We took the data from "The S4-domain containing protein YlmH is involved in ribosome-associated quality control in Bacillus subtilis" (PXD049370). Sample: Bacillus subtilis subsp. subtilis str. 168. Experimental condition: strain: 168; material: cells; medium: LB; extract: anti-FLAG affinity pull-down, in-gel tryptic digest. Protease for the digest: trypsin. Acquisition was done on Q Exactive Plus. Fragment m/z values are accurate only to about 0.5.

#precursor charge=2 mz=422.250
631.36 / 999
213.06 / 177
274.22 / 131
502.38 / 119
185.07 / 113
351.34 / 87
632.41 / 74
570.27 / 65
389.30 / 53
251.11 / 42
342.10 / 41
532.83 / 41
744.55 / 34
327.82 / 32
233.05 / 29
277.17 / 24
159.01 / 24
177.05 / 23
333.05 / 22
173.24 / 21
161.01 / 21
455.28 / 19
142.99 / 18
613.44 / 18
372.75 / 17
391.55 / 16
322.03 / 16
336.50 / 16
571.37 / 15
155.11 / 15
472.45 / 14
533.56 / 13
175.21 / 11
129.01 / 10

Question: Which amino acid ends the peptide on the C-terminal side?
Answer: R, that is, arginine.

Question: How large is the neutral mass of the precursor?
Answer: A neutral mass of 842.485 Da follows from (m/z − 1.00728) × 2.

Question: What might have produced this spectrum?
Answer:
* VIELDVR	0.99

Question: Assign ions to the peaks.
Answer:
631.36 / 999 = y5
213.06 / 177 = b2
274.22 / 131 = y2
502.38 / 119 = y4
185.07 / 113 = a2
351.34 / 87 = ?
632.41 / 74 = y5 13C
570.27 / 65 = b5
389.30 / 53 = y3
251.11 / 42 = ?
342.10 / 41 = b3
532.83 / 41 = ?
744.55 / 34 = y6
327.82 / 32 = ?
233.05 / 29 = ?
277.17 / 24 = ?
159.01 / 24 = ?
177.05 / 23 = ?
333.05 / 22 = ?
173.24 / 21 = ?
161.01 / 21 = ?
455.28 / 19 = ?
142.99 / 18 = ?
613.44 / 18 = ?
372.75 / 17 = ?
391.55 / 16 = ?
322.03 / 16 = ?
336.50 / 16 = ?
571.37 / 15 = b5 13C
155.11 / 15 = ?
472.45 / 14 = ?
533.56 / 13 = ?
175.21 / 11 = ?
129.01 / 10 = ?

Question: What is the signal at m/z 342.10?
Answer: The ion observed at m/z 342.10 is b3. It represents the first 3 residues (VIE), charge 1+.

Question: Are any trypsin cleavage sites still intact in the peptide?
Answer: None were missed.

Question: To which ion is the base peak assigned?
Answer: mz=631.36; ion=y5; description=the last 5 residues (ELDVR), charge 1+

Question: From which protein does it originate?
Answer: Uncharacterized HTH-type transcriptional regulator YydK (yydK, Q45591), residues 96 to 102.